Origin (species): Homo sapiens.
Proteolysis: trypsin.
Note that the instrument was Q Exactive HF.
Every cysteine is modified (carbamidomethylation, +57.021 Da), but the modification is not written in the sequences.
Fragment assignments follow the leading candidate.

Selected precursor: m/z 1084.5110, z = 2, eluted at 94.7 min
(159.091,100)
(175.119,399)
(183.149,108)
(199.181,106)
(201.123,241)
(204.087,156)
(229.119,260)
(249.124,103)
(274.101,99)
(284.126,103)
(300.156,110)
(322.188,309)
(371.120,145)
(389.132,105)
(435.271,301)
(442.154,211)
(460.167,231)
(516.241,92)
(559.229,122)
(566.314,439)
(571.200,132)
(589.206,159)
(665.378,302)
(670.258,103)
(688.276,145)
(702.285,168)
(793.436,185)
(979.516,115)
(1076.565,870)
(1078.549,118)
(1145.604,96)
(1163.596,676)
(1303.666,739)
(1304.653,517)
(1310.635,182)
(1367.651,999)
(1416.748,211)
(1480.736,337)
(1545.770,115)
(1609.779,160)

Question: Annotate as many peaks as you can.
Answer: 175.119: y1 +R, 322.188: y2 +F, 435.271: y3 +L, 566.314: y4 +M, 665.378: y5 +V, 793.436: y6 +Q, 979.516: y7 +W, 1076.565: y8 +P, 1163.596: y9 +S, 1310.635: y10 +M(+15.99), 1367.651: y11 +G, 1480.736: y12 +I, 1609.779: y13 +E, 229.119: b2 +VE, 559.229: b6, 688.276: b7 +E, 1145.604: y9-18, 1303.666: y11-64, 1416.748: y12-64, 670.258: b7-18, 201.123: a2, 274.101: int. EGS, 300.156: int. EIG, 389.132: int. EGSD, 159.091: imm W

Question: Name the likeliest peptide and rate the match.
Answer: VEGSDAEIGM(+15.99)SPWQVMLFR 99%

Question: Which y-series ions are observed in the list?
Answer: y1, y2, y3, y4, y5, y6, y7, y8, y9, y10, y11, y12 and y13.